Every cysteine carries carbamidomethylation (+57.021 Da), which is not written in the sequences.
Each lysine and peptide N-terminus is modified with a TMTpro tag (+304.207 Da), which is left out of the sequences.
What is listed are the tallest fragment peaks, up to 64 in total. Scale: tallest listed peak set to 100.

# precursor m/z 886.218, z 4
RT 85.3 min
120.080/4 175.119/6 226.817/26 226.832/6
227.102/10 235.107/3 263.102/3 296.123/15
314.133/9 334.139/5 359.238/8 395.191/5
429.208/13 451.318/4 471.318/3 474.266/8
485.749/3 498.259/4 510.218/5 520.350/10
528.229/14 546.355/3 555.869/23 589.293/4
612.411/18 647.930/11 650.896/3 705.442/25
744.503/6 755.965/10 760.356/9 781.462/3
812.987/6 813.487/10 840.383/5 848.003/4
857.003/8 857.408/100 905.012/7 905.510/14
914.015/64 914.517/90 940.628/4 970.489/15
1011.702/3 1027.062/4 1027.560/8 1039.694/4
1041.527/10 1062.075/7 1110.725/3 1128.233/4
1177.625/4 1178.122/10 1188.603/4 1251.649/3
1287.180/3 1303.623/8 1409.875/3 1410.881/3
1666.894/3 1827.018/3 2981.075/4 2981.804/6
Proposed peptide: RLGIPVVAIADTNSDPESVDFAIPGNDDAIR, near certain, 99%
Mods: only the fixed ones
Formula: C148[13C]7H250N40[15N]2O52
Intensity explained: 86%
Bond coverage: 21 of 30
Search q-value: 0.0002
Residues whose order the peaks leave open: R1-I4, P5-V6, S14-D15, P16-E17, S18-V19, G25-N26, A29-I30
Interpreted peaks: 120.08 (immonium F), 175.12 (y1+), 227.10 (int. PE), 235.11 (int. DF-CO), 263.10 (int. DF), 296.12 (int. PES-H2O), 314.13 (int. PES), 334.14 (int. DFA), 359.24 (y3+), 429.21 (y8++), 474.27 (y4+), 485.75 (y9++), 520.35 (b7++), 528.23 (int. PESVD), 555.87 (b8++), 589.29 (y5+), 612.41 (b9++), 647.93 (b10++), 705.44 (b11++), 744.50 (b4+), 755.97 (b12++), 760.36 (y7+), 812.99 (b13++), 813.49 (b13++ isotope), 840.38 (y8-NH3+), 857.41 (y8+), 905.01 (b15-H2O++), 905.51 (b15-NH3++), 914.02 (b15++), 914.52 (b15++ isotope), 940.63 (b6+), 970.49 (y9+), 1011.70 (a7+), 1027.06 (b17++), 1027.56 (b17++ isotope), 1039.69 (b7+), 1041.53 (y10+), 1062.08 (b18-NH3++), 1110.73 (b8+), 1177.63 (b20++), 1178.12 (b20++ isotope), 1188.60 (y11+), 1303.62 (y12+), 1409.88 (b11+), 1410.88 (b11+ isotope), 1827.02 (b15+)

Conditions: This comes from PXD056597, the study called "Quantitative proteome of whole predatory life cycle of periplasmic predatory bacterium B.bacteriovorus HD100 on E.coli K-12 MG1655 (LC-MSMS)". The sample originates from Bdellovibrio bacteriovorus HD100. The sample: strain: HD100 and K-12 MG1655; material: cell pellet; genotype: wild type; medium: Ca/HEPES buffer. The digesting enzyme was trypsin. Instrument | Orbitrap Fusion Lumos.